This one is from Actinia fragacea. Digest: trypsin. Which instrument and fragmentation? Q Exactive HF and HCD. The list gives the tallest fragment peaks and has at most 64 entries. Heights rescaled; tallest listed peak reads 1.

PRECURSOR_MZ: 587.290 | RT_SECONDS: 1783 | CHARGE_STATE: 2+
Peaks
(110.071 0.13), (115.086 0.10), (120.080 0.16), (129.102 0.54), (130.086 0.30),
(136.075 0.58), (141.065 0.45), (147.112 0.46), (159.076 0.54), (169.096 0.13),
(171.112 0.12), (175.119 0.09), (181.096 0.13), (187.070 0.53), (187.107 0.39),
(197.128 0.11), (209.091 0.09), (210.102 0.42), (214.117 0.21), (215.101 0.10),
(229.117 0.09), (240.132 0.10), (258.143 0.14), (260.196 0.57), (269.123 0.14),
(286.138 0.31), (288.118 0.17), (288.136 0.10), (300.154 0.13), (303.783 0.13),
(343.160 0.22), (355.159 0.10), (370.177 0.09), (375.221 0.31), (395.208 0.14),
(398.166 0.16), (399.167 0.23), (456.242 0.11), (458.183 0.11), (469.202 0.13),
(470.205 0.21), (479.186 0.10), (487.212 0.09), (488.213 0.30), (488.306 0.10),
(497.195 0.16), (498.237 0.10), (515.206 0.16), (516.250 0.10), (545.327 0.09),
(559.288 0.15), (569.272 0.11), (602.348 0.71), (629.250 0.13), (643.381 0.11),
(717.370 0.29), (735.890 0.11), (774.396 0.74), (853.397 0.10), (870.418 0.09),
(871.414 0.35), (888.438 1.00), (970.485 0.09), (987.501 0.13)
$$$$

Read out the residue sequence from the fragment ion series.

Given a precursor m/z of 587.290 and a charge of 2+, the neutral mass equals 1172.565 Da.

The y series is read from the C-terminus and starts from water plus a proton (19.018):
y1 147.112: +128.094 = K
y2 260.196: +113.084 = L/I
y3 375.221: +115.025 = D
y4 488.306: +113.085 = L/I
y5 545.327: +57.021 = G
y6 602.348: +57.021 = G
y7 717.370: +115.022 = D
y8 774.396: +57.026 = G
y9 888.438: +114.042 = N
y10 987.501: +99.063 = V
Difference between MH+ and the last y ion: 186.07 = a gap, perhaps W, or A + D, or E + G

b ions, from the N-terminus, starting at a proton (1.007):
b ion 187.070: +186.063 = a gap, perhaps W, or A + D, or E + G
b ion 286.138: +99.068 = V
b ion 629.250: +343.112 = an open gap

So far the sequence reads [186.063 Da]VNGDGGLDLK, with masses in place of the unread parts. Read L as L or I.

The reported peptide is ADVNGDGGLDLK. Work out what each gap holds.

Gap 186.063 -> AD (186.064)
The whole peptide comes to 1172.567 Da, against 1172.565 measured.

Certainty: high
Fragment assignments: 147.112 (y1); 260.196 (y2); 375.221 (y3); 488.306 (y4); 545.327 (y5); 602.348 (y6); 717.370 (y7); 774.396 (y8); 888.438 (y9); 987.501 (y10); 187.070 (b2); 286.138 (b3); 629.250 (b7); 129.102 (y1-H2O); 130.086 (y1-NH3); 871.414 (y9-NH3); 970.485 (y10-NH3); 159.076 (a2); 258.143 (a3); 171.112 (internal GL); 187.107 (internal DV-CO); 214.117 (internal VN); 215.101 (internal DV); 229.117 (internal LD); 343.160 (internal DGGL)